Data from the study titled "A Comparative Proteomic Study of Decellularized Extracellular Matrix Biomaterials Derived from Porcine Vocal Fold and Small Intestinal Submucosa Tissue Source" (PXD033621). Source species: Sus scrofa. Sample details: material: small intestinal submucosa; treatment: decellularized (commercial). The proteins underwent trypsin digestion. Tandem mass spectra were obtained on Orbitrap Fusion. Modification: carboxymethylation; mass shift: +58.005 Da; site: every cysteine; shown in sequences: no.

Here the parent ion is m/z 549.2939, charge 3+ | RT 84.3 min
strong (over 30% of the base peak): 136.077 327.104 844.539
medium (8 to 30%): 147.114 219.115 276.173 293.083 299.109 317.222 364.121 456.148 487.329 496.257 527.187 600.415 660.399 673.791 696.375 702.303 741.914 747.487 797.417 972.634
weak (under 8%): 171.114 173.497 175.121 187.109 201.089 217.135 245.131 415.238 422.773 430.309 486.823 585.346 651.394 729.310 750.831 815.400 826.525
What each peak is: {"147.114": "y_1 +K", "317.222": "y_3 +GL", "430.309": "y_4 +I", "487.329": "y_5 +G", "600.415": "y_6 +L", "747.487": "y_7 +F", "844.539": "y_8 +P", "422.773": "y_8 2+", "972.634": "y_9 +K", "486.823": "y_9 2+", "660.399": "y_12 2+ +EAF", "741.914": "y_13 2+ +M(+31.99)", "327.104": "b_2 +YM(+31.99)", "456.148": "b_3 +E", "527.187": "b_4 +A", "651.394": "y_12-H2O 2+", "299.109": "a_2", "171.114": "internal LG", "201.089": "internal EA", "217.135": "internal PF-CO", "219.115": "internal AF", "245.131": "internal PF", "276.173": "internal FK", "293.083": "internal M(+31.99)E", "364.121": "internal M(+31.99)EA", "415.238": "internal PFLG", "585.346": "internal PFLGIG", "136.077": "Y immonium"}
Hits:
1. YM(+31.99)EAFKPFLGIGLK (90%)
Matched intensity: 82%
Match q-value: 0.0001